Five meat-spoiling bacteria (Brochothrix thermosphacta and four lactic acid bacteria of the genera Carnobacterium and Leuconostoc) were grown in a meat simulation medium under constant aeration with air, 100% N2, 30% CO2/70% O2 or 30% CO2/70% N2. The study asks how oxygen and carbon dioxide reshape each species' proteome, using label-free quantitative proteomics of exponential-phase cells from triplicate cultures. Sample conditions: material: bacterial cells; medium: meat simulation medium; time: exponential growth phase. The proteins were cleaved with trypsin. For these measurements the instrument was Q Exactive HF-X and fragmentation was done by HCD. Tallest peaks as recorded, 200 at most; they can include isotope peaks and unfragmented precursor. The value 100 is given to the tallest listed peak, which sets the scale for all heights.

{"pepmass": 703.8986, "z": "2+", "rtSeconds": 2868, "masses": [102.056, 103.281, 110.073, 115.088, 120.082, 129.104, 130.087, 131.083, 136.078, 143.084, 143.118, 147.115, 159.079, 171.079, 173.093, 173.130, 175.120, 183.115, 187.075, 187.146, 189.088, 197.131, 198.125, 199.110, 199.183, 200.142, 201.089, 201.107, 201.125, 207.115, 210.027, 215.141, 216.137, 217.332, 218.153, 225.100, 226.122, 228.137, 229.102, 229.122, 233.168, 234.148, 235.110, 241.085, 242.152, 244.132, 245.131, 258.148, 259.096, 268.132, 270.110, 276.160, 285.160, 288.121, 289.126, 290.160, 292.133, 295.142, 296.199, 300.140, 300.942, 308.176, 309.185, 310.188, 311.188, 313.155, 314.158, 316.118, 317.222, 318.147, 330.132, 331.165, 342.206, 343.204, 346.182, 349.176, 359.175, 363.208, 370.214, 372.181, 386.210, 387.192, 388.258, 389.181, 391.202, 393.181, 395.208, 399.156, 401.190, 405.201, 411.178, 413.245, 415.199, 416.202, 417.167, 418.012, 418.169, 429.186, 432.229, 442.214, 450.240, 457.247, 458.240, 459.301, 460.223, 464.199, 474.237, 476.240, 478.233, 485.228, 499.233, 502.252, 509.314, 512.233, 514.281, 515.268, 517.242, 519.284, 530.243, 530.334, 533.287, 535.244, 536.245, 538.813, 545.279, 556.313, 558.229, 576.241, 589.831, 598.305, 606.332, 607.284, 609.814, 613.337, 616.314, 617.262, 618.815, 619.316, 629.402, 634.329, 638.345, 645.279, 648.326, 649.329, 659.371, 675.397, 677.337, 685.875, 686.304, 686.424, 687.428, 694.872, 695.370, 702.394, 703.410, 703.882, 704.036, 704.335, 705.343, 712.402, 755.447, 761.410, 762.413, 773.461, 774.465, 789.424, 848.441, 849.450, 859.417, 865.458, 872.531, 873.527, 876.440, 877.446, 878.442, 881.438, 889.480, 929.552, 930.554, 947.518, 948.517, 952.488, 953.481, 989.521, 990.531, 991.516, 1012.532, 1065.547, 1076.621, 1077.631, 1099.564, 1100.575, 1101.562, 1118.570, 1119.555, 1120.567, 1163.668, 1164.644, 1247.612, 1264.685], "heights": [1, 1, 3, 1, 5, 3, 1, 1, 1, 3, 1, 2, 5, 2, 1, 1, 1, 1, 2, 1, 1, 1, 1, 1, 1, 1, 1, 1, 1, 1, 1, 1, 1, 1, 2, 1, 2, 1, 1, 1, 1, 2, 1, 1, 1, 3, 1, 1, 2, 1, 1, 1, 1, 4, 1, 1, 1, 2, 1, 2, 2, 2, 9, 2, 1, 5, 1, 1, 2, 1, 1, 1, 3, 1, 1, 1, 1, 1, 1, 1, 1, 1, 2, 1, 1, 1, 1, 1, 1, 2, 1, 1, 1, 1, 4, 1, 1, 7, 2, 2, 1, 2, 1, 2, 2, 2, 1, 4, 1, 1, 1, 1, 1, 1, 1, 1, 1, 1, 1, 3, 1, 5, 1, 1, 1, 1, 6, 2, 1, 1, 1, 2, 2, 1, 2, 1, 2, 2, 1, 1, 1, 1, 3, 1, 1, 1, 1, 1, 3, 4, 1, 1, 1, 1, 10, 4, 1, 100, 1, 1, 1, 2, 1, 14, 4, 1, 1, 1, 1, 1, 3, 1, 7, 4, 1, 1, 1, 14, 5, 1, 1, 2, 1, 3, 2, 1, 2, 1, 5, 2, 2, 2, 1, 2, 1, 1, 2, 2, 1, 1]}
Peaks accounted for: 147.12 [y1+ +K], 218.15 [y2+ +A], 317.22 [y3+ +V], 388.26 [y4+ +A], 459.30 [y5+ +A], 530.33 [y6+ +A], 629.40 [y7+ +V], 686.42 [y8+ +G], 773.46 [y9+ +S], 872.53 [y10+ +V], 929.55 [y11+ +G], 1076.62 [y12+ +F], 538.81 [y12++], 1163.67 [y13+ +S], 143.08 [b2+ +AA], 244.13 [b3+ +T], 331.17 [b4+ +S], 478.23 [b5+ +F], 634.33 [b7+ +GV], 129.10 [y1-H2O+], 130.09 [y1-NH3+], 200.14 [y2-H2O+], 201.13 [y2-NH3+], 755.45 [y9-H2O+], 659.37 [y15-H2O++], 226.12 [b3-H2O+], 313.16 [b4-H2O+], 460.22 [b5-H2O+], 517.24 [b6-H2O+], 616.31 [b7-H2O+], 115.09 [a2+], 216.14 [a3+], 450.24 [a5+], 606.33 [a7+], 228.14 [GVA internal], 242.15 [VAA internal], 292.13 [SFG internal], 343.20 [VSGV internal], 391.20 [SFGV internal], 393.18 [TSFG internal], 120.08 [imm. F], 314.16 [b4-H2O+ isotope], 687.43 [y8+ isotope], 774.47 [y9+ isotope], 873.53 [y10+ isotope], 930.55 [y11+ isotope], 1077.63 [y12+ isotope]
Possible identities:
  AATSFGVSGVAAAVAK | 0.90
Mods: none
Cleavages seen: 14 of 15
Observed mass: 1405.783 Da
Stretches of unproven order: none
Probably co-isolated: TGEEIDLIADDSK (2+, m/z 703.35): 159.08 [b2+], 234.15 [y2+], 288.12 [b3+], 349.18 [y3+], 417.17 [b4+], 535.24 [y5+], 645.28 [b6+], 648.33 [y6+], 761.41 [y7+], 876.44 [y8+], 989.52 [y9+], 1118.57 [y10+], 1247.61 [y11+]